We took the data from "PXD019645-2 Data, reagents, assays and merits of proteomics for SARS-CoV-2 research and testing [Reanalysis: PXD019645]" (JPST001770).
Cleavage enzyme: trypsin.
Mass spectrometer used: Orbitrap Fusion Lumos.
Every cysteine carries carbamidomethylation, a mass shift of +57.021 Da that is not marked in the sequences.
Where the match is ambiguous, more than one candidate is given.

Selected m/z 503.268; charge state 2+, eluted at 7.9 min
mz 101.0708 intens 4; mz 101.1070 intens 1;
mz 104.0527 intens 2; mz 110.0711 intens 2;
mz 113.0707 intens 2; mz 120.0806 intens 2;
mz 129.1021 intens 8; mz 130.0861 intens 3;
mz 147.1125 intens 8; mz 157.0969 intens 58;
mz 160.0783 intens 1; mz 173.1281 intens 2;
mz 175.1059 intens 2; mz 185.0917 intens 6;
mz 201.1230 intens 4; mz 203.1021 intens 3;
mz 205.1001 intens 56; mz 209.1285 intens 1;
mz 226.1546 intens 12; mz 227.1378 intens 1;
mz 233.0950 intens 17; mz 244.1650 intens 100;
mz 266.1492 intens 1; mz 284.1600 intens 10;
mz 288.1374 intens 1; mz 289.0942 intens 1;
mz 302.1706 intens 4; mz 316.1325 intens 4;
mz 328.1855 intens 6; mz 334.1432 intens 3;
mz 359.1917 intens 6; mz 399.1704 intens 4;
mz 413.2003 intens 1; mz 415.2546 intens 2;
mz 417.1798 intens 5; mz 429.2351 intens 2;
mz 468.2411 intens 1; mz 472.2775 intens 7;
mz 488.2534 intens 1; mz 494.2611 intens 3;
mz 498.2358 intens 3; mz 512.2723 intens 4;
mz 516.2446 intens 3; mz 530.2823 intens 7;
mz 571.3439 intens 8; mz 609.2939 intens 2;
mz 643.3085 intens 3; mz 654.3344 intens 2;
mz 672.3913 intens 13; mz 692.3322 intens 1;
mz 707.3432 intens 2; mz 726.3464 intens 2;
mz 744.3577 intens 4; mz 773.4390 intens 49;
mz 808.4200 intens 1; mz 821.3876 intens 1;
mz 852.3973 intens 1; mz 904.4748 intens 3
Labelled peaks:
147.1125 → y1 +K
244.1650 → y2 +P
359.1917 → y3 +D
472.2775 → y4 +L
571.3439 → y5 +V
672.3913 → y6 +T
773.4390 → y7 +T
904.4748 → y8 +M
233.0950 → b2 +TM
334.1432 → b3 +T
129.1021 → y1-18
130.0861 → y1-17
226.1546 → y2-18
227.1378 → y2-17
328.1855 → y6-17(2+)
316.1325 → b3-18
417.1798 → b4-18
516.2446 → b5-18
744.3577 → b7-18
205.1001 → a2
494.2611 → parent-18(2+)
173.1281 → internal TV-28
175.1059 → internal TT-28
185.0917 → internal TT-18
201.1230 → internal TV
203.1021 → internal TT
284.1600 → internal TTV-18
302.1706 → internal TTV
415.2546 → internal TTVL
429.2351 → internal TVLD
101.1070 → imm. K
104.0527 → imm. M
Likeliest peptide: TMTTVLDPK
Posterior probability: 99%
Not ruled out: nothing close
Modifications: none
Formula: C43H76N10O15S
Calculated mass: 1004.5212 Da
Matched intensity: 76%
Bonds covered: 8 of 8
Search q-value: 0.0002
Observed mass: 1004.521 Da
Residues the ladder does not order: none